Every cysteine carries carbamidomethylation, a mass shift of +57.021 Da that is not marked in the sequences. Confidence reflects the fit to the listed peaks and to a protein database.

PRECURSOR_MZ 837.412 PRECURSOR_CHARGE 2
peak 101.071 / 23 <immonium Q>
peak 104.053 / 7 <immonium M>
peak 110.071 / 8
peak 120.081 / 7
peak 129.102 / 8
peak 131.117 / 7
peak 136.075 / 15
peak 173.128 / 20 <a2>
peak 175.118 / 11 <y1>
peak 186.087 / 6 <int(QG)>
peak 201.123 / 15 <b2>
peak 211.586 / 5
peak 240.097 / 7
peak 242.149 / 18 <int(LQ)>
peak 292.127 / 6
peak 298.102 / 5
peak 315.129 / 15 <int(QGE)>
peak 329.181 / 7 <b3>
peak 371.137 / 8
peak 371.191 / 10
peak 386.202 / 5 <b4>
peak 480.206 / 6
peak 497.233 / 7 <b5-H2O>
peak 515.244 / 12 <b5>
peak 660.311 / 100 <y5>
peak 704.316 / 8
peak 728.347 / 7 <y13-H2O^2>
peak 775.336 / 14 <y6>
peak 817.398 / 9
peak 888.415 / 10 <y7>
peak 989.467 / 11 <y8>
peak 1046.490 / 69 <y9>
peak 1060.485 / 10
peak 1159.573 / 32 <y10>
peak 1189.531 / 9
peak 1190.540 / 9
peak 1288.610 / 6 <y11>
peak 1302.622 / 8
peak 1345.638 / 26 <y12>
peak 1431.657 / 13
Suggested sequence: SLQGEIGTLDPQMER - almost certain, 99%
Elemental formula: C69H116N20O26S
Calculated mass: 1672.8090 Da
Order taken from the database: S1-L2, P11-E14

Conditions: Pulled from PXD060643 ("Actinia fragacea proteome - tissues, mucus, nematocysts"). Species sampled: Actinia fragacea. Conditions of this sample: material: nematocysts; extract: SDT buffer protein extract, trypsin digest. Protease for the digest: trypsin. Spectra were acquired on Q Exactive HF.